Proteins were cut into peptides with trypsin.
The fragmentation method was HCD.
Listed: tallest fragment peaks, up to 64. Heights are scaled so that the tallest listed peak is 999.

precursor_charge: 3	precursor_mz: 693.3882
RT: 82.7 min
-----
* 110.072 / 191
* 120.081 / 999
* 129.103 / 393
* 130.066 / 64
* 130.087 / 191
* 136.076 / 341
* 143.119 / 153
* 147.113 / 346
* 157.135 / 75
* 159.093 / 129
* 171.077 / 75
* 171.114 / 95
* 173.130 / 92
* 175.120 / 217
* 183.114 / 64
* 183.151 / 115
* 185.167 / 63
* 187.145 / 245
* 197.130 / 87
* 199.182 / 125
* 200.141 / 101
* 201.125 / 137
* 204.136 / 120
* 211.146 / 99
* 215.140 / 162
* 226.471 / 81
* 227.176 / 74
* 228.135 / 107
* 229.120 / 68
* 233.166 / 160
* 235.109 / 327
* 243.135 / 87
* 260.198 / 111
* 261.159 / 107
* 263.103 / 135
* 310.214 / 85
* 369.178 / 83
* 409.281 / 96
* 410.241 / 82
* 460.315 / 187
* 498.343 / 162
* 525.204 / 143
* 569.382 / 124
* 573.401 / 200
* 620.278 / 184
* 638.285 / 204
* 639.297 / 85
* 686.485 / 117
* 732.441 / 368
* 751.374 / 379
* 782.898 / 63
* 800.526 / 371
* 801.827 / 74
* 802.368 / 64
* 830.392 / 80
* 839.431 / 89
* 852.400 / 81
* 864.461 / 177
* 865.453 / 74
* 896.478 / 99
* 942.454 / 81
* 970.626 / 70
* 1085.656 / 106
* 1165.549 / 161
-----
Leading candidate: DNGHTILLEDGINLLSIIK
Est. probability: 99%
Lower-ranked matches: none in contention
Formula: C92H156N24O30 | Calculated monoisotopic mass: 2077.1419 Da | Precursor error: +0.4 ppm | Explained intensity: 39% | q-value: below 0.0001
Peak identities:
  110.072 H immonium
  129.103 y1-H2O+
  130.087 y1-NH3+
  147.113 y1+
  187.145 y3++
  260.198 y2+
  263.103 b5++
  460.315 y4+
  525.204 b5+
  573.401 y5+
  620.278 b6-H2O+
  638.285 b6+
  686.485 y6+
  751.374 b7+
  800.526 y7+
  864.461 b8+
  970.626 y9+
  1085.656 y10+
  1165.549 b11+